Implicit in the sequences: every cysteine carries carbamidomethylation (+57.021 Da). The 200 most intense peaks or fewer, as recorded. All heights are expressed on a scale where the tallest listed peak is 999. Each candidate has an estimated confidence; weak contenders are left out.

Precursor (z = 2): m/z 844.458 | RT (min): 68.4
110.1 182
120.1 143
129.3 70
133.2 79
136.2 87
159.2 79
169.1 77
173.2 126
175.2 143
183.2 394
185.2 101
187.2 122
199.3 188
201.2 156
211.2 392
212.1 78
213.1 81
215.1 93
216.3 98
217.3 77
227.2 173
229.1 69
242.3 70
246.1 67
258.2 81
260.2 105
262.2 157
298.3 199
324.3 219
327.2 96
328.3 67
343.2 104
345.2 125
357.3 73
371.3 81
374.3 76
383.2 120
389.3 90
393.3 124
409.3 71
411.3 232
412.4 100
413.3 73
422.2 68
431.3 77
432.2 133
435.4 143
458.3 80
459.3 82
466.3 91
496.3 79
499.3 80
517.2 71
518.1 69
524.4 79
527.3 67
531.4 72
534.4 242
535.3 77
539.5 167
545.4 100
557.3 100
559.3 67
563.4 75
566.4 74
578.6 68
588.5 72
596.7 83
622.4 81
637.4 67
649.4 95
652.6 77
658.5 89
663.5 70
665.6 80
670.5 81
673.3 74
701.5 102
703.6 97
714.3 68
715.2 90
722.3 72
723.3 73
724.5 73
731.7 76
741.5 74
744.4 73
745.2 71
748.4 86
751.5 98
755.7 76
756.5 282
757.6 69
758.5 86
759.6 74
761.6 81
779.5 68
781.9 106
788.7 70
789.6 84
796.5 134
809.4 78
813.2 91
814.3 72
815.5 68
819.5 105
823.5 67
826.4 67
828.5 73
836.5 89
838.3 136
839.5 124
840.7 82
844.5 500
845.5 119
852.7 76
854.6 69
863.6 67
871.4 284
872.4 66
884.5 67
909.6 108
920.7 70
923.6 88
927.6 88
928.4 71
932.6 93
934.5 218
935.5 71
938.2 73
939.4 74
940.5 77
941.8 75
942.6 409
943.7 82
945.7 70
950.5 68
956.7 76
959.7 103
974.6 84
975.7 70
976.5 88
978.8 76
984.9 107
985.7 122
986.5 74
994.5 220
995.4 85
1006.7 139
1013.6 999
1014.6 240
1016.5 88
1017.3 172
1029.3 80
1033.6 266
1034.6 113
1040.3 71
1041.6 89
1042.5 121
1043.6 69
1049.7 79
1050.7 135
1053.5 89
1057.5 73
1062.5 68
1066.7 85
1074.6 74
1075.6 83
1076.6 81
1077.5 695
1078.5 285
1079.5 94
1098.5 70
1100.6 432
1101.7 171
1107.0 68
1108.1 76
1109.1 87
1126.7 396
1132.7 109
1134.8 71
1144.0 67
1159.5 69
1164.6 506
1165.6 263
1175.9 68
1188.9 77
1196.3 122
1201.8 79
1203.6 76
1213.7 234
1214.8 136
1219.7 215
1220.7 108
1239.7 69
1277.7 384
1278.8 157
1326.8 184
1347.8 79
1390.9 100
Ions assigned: 1077.5 [y9], 1164.6 [y10], 1126.7 [a11], 183.2 [b2-H2O], 1277.7 [y11], 1078.5 [y9 13C], 1165.6 [y10 13C], 534.4 [y4], 411.3 [b4], 298.3 [b3], 539.5 [y9++], 1278.8 [y11 13C], 201.2 [b2], 175.2 [y1], 435.4 [y3], 796.5 [y6], 173.2 [a2], 393.3 [b4-H2O], 909.6 [y7], 1390.9 [y12], 649.4 [y5], 136.2 [immonium Y], 496.3 [a5], 524.4 [b5], 535.3 [y4 13C], 779.5 [b8]
Leading candidate: SLPILSPALM[Oxidation]DVPYR
Posterior probability: 0.99
Monoisotopic mass: 1686.9015 Da
Explained intensity: 22%
Backbone bonds with an ion: 11 of 14
Protein's organism: Homo sapiens
Precursor neutral mass: 1686.901 Da

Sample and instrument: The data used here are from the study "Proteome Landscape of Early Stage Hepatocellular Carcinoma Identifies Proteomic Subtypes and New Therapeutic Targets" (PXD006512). Source organism: Homo sapiens. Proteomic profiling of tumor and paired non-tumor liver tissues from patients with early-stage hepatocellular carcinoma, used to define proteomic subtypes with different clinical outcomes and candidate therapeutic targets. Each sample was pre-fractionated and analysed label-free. Proteolysis was carried out with trypsin. Instrument and fragmentation method: Orbitrap Fusion, HCD. MS2 resolution: low (0.5 m/z tolerance).